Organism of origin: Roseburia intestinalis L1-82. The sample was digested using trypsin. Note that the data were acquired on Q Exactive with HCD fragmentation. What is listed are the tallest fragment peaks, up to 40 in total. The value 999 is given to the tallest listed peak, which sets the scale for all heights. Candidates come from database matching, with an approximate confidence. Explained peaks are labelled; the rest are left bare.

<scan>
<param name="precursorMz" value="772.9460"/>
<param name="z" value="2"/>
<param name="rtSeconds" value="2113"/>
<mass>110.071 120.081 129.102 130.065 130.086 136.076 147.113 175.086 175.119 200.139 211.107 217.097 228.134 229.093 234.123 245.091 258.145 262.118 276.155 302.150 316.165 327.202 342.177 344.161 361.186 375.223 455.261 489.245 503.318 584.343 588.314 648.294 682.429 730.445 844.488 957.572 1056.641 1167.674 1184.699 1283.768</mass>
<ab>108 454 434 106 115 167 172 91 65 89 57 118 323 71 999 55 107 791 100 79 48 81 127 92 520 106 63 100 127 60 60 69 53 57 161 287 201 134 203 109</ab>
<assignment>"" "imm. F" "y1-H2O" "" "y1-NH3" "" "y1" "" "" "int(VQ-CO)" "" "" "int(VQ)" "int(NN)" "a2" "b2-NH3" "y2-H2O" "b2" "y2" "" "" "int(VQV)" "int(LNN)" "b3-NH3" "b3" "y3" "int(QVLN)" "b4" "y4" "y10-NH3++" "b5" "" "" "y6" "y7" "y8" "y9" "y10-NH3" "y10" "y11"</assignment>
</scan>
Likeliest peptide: NFVQVLNNLKVEK [0.99]
Modifications: none
Precursor mass error: +3.4 ppm
Matched intensity: 87%
Backbone bonds with an ion: 10 of 12
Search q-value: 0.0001
Protein match: Large ribosomal subunit protein uL4 (rplD, C7GD04)